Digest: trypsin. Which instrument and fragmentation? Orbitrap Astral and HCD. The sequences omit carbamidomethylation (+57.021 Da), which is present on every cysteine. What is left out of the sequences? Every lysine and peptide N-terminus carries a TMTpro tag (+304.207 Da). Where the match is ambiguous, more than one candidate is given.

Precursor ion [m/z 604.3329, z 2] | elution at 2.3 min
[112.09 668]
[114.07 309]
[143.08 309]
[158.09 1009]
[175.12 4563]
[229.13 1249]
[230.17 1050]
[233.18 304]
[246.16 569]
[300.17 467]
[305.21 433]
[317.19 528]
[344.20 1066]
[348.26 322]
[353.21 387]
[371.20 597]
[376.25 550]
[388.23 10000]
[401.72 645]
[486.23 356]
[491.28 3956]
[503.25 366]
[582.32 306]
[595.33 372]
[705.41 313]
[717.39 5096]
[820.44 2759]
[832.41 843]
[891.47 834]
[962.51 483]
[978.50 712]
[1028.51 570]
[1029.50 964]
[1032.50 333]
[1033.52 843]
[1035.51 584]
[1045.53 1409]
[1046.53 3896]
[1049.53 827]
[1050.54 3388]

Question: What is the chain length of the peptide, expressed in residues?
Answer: A total of 9 residues.

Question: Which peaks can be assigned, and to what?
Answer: 175.12 = y1, 246.16 = y2, 317.19 = y3, 388.23 = y4, 503.25 = y5, 717.39 = y7, 832.41 = y8, 376.25 = b1, 491.28 = b2, 705.41 = b4, 820.44 = b5, 891.47 = b6, 962.51 = b7, 158.09 = y1-NH3, 229.13 = y2-NH3, 300.17 = y3-NH3, 371.20 = y4-NH3, 486.23 = y5-NH3, 348.26 = a1, 595.33 = p-H2O²⁺, 143.08 = int AA, 112.09 = imm. R-NH3, 305.21 = intact tag

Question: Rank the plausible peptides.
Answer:
- ADLTDAAAR (0.99)

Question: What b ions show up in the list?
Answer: b1, b2, b4, b5, b6 and b7.